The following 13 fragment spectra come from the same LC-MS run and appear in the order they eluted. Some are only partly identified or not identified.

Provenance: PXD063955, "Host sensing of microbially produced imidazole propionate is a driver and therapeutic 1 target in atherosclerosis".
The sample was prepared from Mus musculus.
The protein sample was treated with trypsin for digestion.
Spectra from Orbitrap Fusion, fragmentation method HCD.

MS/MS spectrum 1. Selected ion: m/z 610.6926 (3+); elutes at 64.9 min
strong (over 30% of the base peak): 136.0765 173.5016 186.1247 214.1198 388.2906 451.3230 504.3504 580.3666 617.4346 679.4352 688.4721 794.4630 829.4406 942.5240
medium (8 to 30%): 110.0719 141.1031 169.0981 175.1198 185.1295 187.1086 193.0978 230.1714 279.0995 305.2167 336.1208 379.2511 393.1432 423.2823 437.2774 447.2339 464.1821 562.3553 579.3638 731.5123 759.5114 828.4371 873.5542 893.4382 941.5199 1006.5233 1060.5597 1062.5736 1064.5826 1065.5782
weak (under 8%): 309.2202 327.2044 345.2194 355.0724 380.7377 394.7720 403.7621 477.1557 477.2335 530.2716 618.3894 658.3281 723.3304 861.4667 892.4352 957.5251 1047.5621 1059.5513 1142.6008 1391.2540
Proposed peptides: {"K[+304.2071]ALAAGGYDVEK[+304.2071]": 0.98}
Elemental formula: C70[13C]14H138N16[15N]4O24 | Calculated monoisotopic mass: 1829.0544 Da | Share of listed intensity explained: 46% | Order taken from the database: K1-A2
Identified fragments: 136.0765 immonium Y, 305.2167 cleaved tag, 309.2202 b3++, 327.2044 ALAA internal, 336.1208 GYD internal, 393.1432 GGYD internal, 437.2774 b7++, 451.3230 y1, 504.3504 b2, 562.3553 y2-H2O, 580.3666 y2, 617.4346 b3, 679.4352 y3, 688.4721 b4, 731.5123 a5, 759.5114 b5, 794.4630 y4, 873.5542 b7, 957.5251 y5, 1142.6008 y8

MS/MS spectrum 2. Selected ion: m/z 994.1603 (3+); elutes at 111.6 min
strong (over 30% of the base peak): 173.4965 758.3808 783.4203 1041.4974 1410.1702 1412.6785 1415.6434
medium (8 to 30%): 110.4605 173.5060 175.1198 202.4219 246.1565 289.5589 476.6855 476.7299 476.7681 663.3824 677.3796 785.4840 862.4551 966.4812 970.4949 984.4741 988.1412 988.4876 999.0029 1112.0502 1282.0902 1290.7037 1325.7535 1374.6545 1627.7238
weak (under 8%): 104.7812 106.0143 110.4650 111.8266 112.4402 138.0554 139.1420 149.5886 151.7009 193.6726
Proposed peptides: {"[+304.2071]-IVERPYSGFPDASSEGPEPTQGEAR": 0.90}
Elemental formula: C123[13C]7H199N33[15N]2O45 | Calculated monoisotopic mass: 2979.4535 Da | Share of listed intensity explained: 50% | Order taken from the database: V2-F9, P10-D11, A12-S13, S14-E15, P17-E18, P19-E23
Identified fragments: 175.1198 y1, 246.1565 y2, 677.3796 b9++, 758.3808 y7, 783.4203 b11++, 785.4840 b4-NH3, 862.4551 b13++, 970.4949 b15++, 984.4741 y9, 988.4876 parent-NH3+++, 999.0029 b16++, 1041.4974 y10, 1112.0502 b18++, 1282.0902 y24++, 1415.6434 y14, 1627.7238 y16

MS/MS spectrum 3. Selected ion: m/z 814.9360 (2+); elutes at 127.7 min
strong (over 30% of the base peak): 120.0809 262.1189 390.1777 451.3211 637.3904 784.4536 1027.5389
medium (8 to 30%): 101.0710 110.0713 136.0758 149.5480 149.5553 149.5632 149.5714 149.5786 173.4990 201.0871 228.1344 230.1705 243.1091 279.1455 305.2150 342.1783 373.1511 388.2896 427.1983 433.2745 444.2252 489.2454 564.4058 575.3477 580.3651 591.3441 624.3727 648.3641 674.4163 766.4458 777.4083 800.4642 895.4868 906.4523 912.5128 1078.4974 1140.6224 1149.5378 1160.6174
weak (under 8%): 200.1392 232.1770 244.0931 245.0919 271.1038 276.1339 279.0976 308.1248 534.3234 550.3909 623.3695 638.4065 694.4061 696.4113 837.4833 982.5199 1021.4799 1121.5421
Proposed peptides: {"FNQVLDQFGEK[+304.2071]": 0.99}
Elemental formula: C68[13C]7H114N16[15N]2O22 | Calculated monoisotopic mass: 1627.8531 Da | Share of listed intensity explained: 57% | Order taken from the database: F1-N2
Identified fragments: 101.0710 immonium Q, 120.0809 immonium F, 200.1392 QV-CO internal, 228.1344 QV internal, 243.1091 NQ internal, 244.0931 DQ internal, 245.0919 b2-NH3, 262.1189 b2, 276.1339 QF internal, 305.2150 cleaved tag, 342.1783 NQV internal, 373.1511 b3-NH3, 390.1777 b3, 451.3211 y1, 489.2454 b4, 580.3651 y2, 637.3904 y3, 766.4458 y4-H2O, 784.4536 y4, 895.4868 y5-NH3, 912.5128 y5, 1027.5389 y6, 1140.6224 y7

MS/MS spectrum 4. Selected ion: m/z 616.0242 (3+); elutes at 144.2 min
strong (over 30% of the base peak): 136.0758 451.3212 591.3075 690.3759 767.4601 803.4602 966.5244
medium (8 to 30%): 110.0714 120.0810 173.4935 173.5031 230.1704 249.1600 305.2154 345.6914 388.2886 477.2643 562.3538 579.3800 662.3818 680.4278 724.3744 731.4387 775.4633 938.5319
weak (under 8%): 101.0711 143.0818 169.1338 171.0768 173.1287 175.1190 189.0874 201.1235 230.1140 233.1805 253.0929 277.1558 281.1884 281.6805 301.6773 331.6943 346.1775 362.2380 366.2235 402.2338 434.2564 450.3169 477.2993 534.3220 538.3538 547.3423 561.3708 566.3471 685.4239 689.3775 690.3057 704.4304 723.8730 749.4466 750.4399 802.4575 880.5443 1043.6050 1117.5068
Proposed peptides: {"[+304.2071]-GN[+0.9840]NVLYISTQK[+304.2071]": 0.98}
Elemental formula: C70[13C]14H138N16[15N]4O25 | Calculated monoisotopic mass: 1845.0493 Da | Share of listed intensity explained: 75% | Order taken from the database: none
Identified fragments: 101.0711 immonium Q, 136.0758 immonium Y, 171.0768 ST-H2O internal, 173.1287 IS-CO internal, 189.0874 ST internal, 201.1235 IS internal, 230.1140 TQ internal, 249.1600 LY-CO internal, 277.1558 LY internal, 281.6805 y2-NH3++, 305.2154 cleaved tag, 362.2380 b1, 451.3212 y1, 477.2643 b2, 561.3708 y2-H2O, 562.3538 y2-NH3, 579.3800 y2, 591.3075 b3, 662.3818 a4, 680.4278 y3, 690.3759 b4, 749.4466 y4-H2O, 750.4399 y4-NH3, 767.4601 y4, 775.4633 a5, 803.4602 b5, 880.5443 y5, 938.5319 a6, 966.5244 b6, 1043.6050 y6

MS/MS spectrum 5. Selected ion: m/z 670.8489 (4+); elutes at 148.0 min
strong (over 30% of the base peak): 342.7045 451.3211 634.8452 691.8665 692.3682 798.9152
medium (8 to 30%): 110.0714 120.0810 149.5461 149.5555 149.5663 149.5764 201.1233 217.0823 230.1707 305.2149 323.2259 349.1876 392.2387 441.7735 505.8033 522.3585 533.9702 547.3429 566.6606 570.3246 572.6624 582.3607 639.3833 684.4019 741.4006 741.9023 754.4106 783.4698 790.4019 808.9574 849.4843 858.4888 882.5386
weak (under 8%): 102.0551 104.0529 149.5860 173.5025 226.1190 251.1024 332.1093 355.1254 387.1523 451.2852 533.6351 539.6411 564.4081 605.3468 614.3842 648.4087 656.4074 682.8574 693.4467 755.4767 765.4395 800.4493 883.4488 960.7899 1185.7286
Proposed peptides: {"[+304.2071]-LEHVVQEENVDISEDGMK[+304.2071] isolated at M+1": 0.99}
Elemental formula: C102[13C]14H189N25[15N]4O40S | Calculated monoisotopic mass: 2678.3718 Da | Share of listed intensity explained: 68% | Order taken from the database: L1-E2, I12-S13
Identified fragments: 102.0551 immonium E, 104.0529 immonium M, 110.0714 immonium H, 201.1233 IS internal, 217.0823 SE internal, 305.2149 cleaved tag, 332.1093 SED internal, 342.7045 b3++, 387.1523 QEE internal, 392.2387 b4++, 441.7735 b5++, 451.3211 y1, 505.8033 b6++, 547.3429 b2, 570.3246 b7++, 582.3607 y2, 634.8452 b8++, 639.3833 y3, 656.4074 a3, 682.8574 b9-H2O++, 684.4019 b3, 691.8665 b9++, 692.3682 b9++ isotope, 741.4006 b10++, 741.9023 b10++ isotope, 754.4106 y4, 755.4767 a4, 783.4698 b4, 790.4019 b11-NH3++, 798.9152 b11++, 882.5386 b5, 883.4488 y5

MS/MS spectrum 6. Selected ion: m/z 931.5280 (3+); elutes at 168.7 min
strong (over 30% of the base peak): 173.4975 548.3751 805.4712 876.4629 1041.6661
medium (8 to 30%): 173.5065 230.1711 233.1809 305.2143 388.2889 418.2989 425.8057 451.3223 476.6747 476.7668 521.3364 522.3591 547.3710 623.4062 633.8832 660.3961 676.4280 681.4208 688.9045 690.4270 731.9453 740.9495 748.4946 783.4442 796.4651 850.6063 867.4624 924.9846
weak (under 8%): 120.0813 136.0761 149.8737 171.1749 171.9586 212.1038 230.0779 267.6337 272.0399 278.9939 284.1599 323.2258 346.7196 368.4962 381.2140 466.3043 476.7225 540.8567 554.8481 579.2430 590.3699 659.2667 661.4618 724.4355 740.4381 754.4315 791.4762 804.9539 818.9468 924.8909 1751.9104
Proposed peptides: {"[+304.2071]-LK[+304.2071]PQEN[+0.9840]GMEDPPVSLPK[+304.2071]": 0.95, "[+304.2071]-LK[+304.2071]PQ[+0.9840]ENGMEDPPVSLPK[+304.2071]": 0.05}
The fragments leave the site open.
Elemental formula: C106[13C]21H209N23[15N]6O37S | Calculated monoisotopic mass: 2791.5612 Da | Share of listed intensity explained: 39% | Order taken from the database: P3-N6, P12-V13
Identified fragments for the leading candidate: 284.1599 PVS internal, 305.2143 cleaved tag, 381.2140 PPVS internal, 418.2989 b1, 425.8057 b2++, 451.3223 y1, 521.3364 y7++, 548.3751 y2, 660.3961 b6++, 661.4618 y3, 688.9045 b7++, 748.4946 y4, 754.4315 b8++, 818.9468 b9++, 850.6063 b2, 867.4624 b10-H2O++, 876.4629 b10++, 924.9846 b11++, 1041.6661 y7, 1751.9104 b10

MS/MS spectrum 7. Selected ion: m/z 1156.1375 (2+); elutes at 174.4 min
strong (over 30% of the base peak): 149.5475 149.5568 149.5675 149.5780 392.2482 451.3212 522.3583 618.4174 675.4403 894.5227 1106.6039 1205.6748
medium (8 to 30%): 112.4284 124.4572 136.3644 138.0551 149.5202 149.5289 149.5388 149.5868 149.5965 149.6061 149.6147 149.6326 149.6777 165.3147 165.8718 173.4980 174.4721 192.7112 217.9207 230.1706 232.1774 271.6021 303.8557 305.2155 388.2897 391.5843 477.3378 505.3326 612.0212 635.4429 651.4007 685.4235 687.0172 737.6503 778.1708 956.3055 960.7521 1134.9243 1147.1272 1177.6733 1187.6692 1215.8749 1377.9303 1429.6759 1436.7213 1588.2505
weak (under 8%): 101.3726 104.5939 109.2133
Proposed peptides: {"[+304.2071]-SLLGLSNSEPN[+0.9840]GSVEAK[+304.2071]": 0.90}
Elemental formula: C87[13C]14H169N21[15N]4O35 | Calculated monoisotopic mass: 2310.2564 Da | Share of listed intensity explained: 41% | Order taken from the database: L5-S6, N7-E9, P10-N11, G12-V14
Identified fragments: 305.2155 cleaved tag, 392.2482 b1, 451.3212 y1, 477.3378 a2, 505.3326 b2, 522.3583 y2, 618.4174 b3, 651.4007 y3, 675.4403 b4, 894.5227 y6, 1106.6039 y8, 1147.1272 parent-H2O++, 1177.6733 a9, 1187.6692 b9-H2O, 1205.6748 b9, 1436.7213 y11

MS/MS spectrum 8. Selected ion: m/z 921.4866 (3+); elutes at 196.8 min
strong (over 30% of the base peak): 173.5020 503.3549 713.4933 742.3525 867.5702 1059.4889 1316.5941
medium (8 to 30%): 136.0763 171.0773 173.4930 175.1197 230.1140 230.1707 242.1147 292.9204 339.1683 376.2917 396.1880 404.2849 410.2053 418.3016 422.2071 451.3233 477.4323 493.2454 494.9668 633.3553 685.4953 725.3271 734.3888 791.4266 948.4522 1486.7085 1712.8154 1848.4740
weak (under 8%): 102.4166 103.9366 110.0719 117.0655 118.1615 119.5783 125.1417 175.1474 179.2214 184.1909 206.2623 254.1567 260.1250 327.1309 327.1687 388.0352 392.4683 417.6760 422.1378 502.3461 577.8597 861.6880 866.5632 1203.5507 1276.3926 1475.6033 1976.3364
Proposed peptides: {"[+304.2071]-VVPLPGPP[+15.9949]GAAGLP[+15.9949]GSP[+15.9949]GFP[+15.9949]GPQGDR": 0.35}
Identified fragments: 171.0773 P[+15.9949]G internal, 175.1197 y1, 242.1147 P[+15.9949]GA internal, 339.1683 PP[+15.9949]GA internal, 376.2917 a1, 396.1880 P[+15.9949]GPQ internal, 404.2849 b1, 410.2053 PP[+15.9949]GAA internal, 422.2071 PGPP[+15.9949]G internal, 493.2454 PGPP[+15.9949]GA internal, 503.3549 b2, 685.4953 a4, 713.4933 b4, 725.3271 y7-NH3, 742.3525 y7, 867.5702 b6, 948.4522 y20++, 1059.4889 y10, 1203.5507 y12, 1316.5941 y13, 1486.7085 y15

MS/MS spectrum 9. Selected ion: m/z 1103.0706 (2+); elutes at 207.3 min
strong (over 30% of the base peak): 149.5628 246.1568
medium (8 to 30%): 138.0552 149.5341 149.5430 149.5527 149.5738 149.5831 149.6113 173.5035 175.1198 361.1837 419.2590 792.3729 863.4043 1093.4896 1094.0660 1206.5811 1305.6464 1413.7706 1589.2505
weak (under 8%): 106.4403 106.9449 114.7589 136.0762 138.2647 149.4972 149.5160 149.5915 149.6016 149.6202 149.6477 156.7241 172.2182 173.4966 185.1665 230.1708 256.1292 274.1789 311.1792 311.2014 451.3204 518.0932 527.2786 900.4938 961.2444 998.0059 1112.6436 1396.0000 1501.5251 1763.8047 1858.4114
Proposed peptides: {"[+304.2071]-NEEDATELVGLAQAVN[+0.9840]AR": 0.99}
Elemental formula: C86[13C]7H154N24[15N]2O35 | Calculated monoisotopic mass: 2204.1245 Da | Share of listed intensity explained: 40% | Order taken from the database: E2-D4, T6-E7, G10-V15
Identified fragments: 175.1198 y1, 246.1568 y2, 361.1837 y3, 419.2590 b1, 792.3729 b4, 863.4043 b5, 900.4938 y9, 1093.4896 b7, 1094.0660 parent-H2O++, 1112.6436 y11, 1206.5811 b8, 1305.6464 b9, 1413.7706 y14

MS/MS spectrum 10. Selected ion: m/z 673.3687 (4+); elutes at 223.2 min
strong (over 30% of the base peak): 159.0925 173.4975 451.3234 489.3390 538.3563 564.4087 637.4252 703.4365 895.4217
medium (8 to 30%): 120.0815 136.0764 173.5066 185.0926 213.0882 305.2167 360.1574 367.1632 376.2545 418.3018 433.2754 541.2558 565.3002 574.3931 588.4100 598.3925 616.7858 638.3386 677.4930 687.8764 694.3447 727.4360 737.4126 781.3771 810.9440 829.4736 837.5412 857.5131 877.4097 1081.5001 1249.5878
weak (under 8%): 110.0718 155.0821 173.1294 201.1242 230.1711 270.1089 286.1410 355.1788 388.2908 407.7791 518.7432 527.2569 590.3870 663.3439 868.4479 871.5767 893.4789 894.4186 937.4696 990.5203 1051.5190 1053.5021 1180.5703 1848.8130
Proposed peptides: {"[+304.2071]-ALVDPGPDFVVC[+57.0215]DEGHILK[+304.2071] isolated at M+1": 0.99}
Elemental formula: C109[13C]14H195N25[15N]4O35S | Calculated monoisotopic mass: 2688.4442 Da | Share of listed intensity explained: 40% | Order taken from the database: P5-G6, P7-D8, C12-E14
Identified fragments: 110.0718 immonium H, 120.0815 immonium F, 270.1089 DPG internal, 305.2167 cleaved tag, 360.1574 PDF internal, 367.1632 DPGP internal, 376.2545 b1, 407.7791 y4++, 451.3234 y1, 489.3390 b2, 564.4087 y2, 588.4100 b3, 638.3386 y8++, 677.4930 y3, 687.8764 y9++, 703.4365 b4, 737.4126 y10++, 810.9440 y11++, 857.5131 b6, 871.5767 y5

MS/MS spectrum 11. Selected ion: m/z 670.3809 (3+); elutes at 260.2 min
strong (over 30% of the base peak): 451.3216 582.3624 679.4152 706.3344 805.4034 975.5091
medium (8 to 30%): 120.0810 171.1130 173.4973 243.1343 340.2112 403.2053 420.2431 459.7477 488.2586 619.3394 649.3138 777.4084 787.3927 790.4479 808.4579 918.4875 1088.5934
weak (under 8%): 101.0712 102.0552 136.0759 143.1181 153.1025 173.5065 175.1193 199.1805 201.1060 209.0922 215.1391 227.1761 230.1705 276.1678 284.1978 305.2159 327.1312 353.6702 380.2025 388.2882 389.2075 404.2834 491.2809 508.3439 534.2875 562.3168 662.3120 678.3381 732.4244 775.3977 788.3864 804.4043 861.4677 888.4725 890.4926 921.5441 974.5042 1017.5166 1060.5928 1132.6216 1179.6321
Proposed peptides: {"[+304.2071]-DNN[+0.9840]GVIGLLEPMK[+304.2071]": 0.98}
Elemental formula: C76[13C]14H151N17[15N]4O27S | Calculated monoisotopic mass: 2008.1160 Da | Share of listed intensity explained: 73% | Order taken from the database: none
Identified fragments: 102.0552 immonium E, 143.1181 IG-CO internal, 171.1130 IG internal, 199.1805 LL-CO internal, 215.1391 LE-CO internal, 227.1761 LL internal, 243.1343 LE internal, 284.1978 IGL internal, 305.2159 cleaved tag, 340.2112 y3++, 420.2431 b1, 451.3216 y1, 534.2875 b2, 582.3624 y2, 649.3138 b3, 678.3381 a4, 679.4152 y3, 706.3344 b4, 777.4084 a5, 787.3927 b5-H2O, 790.4479 y4-H2O, 805.4034 b5, 808.4579 y4, 890.4926 a6, 918.4875 b6, 921.5441 y5, 975.5091 b7, 1060.5928 a8, 1088.5934 b8

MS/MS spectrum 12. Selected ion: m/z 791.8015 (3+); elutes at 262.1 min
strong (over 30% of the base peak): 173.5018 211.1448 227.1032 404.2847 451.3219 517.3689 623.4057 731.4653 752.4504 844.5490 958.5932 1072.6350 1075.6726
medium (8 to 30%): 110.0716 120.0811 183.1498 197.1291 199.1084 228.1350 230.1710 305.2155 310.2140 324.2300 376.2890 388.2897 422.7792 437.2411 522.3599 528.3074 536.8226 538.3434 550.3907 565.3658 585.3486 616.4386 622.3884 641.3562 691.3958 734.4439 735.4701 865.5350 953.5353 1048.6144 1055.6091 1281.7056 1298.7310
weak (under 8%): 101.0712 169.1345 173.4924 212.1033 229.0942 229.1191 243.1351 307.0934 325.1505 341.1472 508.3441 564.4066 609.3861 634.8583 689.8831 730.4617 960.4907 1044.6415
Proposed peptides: {"[+304.2071]-VLVDINNPEPLIQ[+0.9840]TAK[+304.2071]": 0.99}
Elemental formula: C95[13C]14H183N21[15N]4O32 | Calculated monoisotopic mass: 2372.3812 Da | Share of listed intensity explained: 72% | Order taken from the database: P8-E9, P10-L11
Identified fragments: 183.1498 PL-CO internal, 199.1084 PE-CO internal, 211.1448 PL internal, 212.1033 NP internal, 227.1032 PE internal, 228.1350 IN internal, 229.0942 NN internal, 229.1191 DI internal, 243.1351 IQ[+0.9840] internal, 305.2155 cleaved tag, 324.2300 PLI internal, 341.1472 NPE internal, 376.2890 a1, 404.2847 b1, 437.2411 PEPL internal, 451.3219 y1, 517.3689 b2, 522.3599 y2, 538.3434 y7++, 616.4386 b3, 623.4057 y3, 731.4653 b4, 734.4439 y4-H2O, 752.4504 y4, 844.5490 b5, 865.5350 y5, 958.5932 b6, 1044.6415 a7, 1055.6091 b7-NH3, 1072.6350 b7, 1075.6726 y7, 1281.7056 b9-NH3, 1298.7310 b9

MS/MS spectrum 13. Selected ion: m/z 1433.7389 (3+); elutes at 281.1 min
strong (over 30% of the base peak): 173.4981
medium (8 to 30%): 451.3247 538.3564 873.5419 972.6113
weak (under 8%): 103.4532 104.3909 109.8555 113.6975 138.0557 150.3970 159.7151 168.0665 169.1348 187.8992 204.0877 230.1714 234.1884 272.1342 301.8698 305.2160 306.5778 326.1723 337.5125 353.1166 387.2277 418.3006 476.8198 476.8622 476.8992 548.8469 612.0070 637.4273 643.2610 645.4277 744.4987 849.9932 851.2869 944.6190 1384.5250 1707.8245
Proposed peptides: {"[+304.2071]-LLNVEVPQNVGLEQEPVEVAEPEEAEEEQEVSK[+304.2071] isolated at M+1": 0.70, "[+304.2071]-LLNVEVPQN[+0.9840]VGLEQEPVEVAEPEEAEEEQEVSK[+304.2071]": 0.10}
Deamidation and a 13C precursor both add about 1 Da.
Identified fragments for the leading candidate: 305.2160 cleaved tag, 326.1723 EVP internal, 418.3006 b1, 451.3247 y1, 538.3564 y2, 637.4273 y3, 645.4277 b3, 744.4987 b4, 873.5419 b5, 944.6190 a6, 972.6113 b6, 1707.8245 y12